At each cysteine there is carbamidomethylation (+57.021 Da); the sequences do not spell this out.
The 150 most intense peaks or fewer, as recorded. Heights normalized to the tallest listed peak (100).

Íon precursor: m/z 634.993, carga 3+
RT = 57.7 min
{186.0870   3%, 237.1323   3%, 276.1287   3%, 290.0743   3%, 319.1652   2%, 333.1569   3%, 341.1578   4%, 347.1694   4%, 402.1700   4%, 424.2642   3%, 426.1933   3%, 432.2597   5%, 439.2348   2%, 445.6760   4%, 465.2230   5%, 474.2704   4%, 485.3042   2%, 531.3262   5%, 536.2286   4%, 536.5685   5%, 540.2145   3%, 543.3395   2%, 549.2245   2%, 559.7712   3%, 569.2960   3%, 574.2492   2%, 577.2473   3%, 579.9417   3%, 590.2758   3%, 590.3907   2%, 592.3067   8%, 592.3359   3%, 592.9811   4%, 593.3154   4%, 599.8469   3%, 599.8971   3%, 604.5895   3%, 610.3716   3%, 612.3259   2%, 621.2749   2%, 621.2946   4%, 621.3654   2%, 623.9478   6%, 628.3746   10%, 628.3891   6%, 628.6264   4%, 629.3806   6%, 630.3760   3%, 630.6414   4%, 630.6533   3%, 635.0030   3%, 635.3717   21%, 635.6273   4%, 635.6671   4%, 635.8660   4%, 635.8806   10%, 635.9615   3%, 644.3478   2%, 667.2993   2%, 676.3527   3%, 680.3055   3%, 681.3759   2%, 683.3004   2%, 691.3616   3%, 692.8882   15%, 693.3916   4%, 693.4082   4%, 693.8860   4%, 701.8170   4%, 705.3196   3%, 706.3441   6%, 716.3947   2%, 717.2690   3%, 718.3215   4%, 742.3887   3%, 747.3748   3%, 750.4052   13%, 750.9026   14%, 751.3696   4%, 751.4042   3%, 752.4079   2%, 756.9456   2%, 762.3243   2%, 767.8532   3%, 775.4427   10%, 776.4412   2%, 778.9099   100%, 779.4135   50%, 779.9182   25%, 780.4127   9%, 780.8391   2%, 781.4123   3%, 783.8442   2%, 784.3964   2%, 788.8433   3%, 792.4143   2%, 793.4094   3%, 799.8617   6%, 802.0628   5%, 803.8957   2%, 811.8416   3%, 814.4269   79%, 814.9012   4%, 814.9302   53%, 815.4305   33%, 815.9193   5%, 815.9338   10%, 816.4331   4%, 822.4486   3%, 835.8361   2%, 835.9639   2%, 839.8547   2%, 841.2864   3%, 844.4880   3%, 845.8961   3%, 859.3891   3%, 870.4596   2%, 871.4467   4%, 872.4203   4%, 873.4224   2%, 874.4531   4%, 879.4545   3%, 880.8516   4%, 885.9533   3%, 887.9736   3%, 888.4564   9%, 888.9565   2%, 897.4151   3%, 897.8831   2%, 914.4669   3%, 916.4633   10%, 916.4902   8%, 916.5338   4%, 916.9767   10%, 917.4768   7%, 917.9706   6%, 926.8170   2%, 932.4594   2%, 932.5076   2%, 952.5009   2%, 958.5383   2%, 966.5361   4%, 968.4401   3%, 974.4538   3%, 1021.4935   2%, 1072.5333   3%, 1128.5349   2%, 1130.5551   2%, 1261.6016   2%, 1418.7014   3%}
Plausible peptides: {"AGFAGDDAPRAVFPSIVGR": 0.99}
Modifications: none | Formula: C85H131N25O25 | Explained intensity: 54% | Cleavages seen: 10 of 18 | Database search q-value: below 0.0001 | Measured neutral mass: 1901.957 Da | Order not shown by the fragments: D7-A8, P9-V12, S15-R19
Identified fragments: 778.91 (y15++), 814.43 (y16++), 814.93 (y16++ iso1), 779.41 (y15++ iso1), 815.43 (y16++ iso2), 779.92 (y15++ iso2), 692.89 (y13++), 750.90 (y14++ iso1), 750.41 (y14++), 775.44 (y7), 628.37 (y6), 916.46 (y18++), 815.93 (y16++ iso3), 780.41 (y15++ iso3), 592.31 (y17+++), 629.38 (y6 iso1), 531.33 (y5), 693.39 (y13++ iso1), 347.17 (b4), 424.26 (int PRAV), 599.85 (y11++), 610.37 (y6-H2O), 879.45 (y17-NH3++), 751.40 (y14++ iso2), 887.97 (y17++), 276.13 (b3), 333.16 (int GFAG), 1128.53 (b12), 776.44 (y7 iso1)

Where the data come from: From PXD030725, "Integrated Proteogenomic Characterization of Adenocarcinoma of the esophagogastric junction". The biological material was derived from Homo sapiens. Sample details: material: esophagogastric junction tissue. Enzyme used for proteolysis: trypsin. The spectra were recorded on autoflex.